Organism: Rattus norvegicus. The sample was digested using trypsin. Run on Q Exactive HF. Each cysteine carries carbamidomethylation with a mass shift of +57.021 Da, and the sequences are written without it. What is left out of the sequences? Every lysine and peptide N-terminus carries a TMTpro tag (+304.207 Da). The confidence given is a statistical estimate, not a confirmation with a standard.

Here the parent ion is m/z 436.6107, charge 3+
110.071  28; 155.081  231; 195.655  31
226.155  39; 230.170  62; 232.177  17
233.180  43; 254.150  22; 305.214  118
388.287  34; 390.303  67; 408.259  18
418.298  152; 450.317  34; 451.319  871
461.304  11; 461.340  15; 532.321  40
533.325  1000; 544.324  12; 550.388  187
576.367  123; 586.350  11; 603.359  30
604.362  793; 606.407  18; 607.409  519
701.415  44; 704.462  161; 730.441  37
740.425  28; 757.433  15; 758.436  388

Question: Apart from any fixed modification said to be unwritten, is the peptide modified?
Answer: No modification to report.

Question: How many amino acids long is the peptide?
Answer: 7 residues in total.

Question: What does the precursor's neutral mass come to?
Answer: That works out to 1306.810 Da: (m/z − 1.00728) × 3.

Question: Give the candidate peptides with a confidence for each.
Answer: IDAPGVK
Chance of being right: 0.99

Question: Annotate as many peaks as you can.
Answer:
155.081  internal PG
254.150  internal PGV
305.214  intact tag
390.303  a(1)
418.298  b(1)
451.319  y(1)
533.325  b(2)
550.388  y(2)
576.367  a(3)
586.350  b(3)-H2O
604.362  b(3)
607.409  y(3)
701.415  b(4)
704.462  y(4)
730.441  a(5)
740.425  b(5)-H2O
758.436  b(5)

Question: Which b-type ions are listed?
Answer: b1, b2, b3, b4 and b5.

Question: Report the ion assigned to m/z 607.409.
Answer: m/z 607.409 represents y(3), namely the last 3 residues (GVK), charge 1+.